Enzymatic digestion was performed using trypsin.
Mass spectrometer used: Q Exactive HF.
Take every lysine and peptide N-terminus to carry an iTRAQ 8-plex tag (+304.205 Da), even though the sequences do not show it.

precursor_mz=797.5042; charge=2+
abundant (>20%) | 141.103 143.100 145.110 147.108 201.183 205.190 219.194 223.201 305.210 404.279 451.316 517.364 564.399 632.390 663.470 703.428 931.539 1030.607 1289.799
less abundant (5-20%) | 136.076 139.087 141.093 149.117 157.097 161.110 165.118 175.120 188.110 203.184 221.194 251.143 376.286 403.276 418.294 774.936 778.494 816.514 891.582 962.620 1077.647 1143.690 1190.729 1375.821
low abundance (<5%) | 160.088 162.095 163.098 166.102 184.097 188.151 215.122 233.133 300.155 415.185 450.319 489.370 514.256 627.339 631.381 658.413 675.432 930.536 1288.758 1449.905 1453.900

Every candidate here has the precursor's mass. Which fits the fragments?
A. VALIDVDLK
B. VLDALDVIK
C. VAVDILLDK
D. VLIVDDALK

It is B, VLDALDVIK.

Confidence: 99%
Fragment assignments: 451.316 y1, 564.399 y2, 663.470 y3, 778.494 y4, 891.582 y5, 962.620 y6, 1077.647 y7, 1190.729 y8, 404.279 b1, 517.364 b2, 632.390 b3, 703.428 b4, 816.514 b5, 931.539 b6, 1030.607 b7, 1143.690 b8, 376.286 a1, 489.370 a2, 675.432 a4, 300.155 int(LDA), 415.185 int(DALD), 305.210 whole tag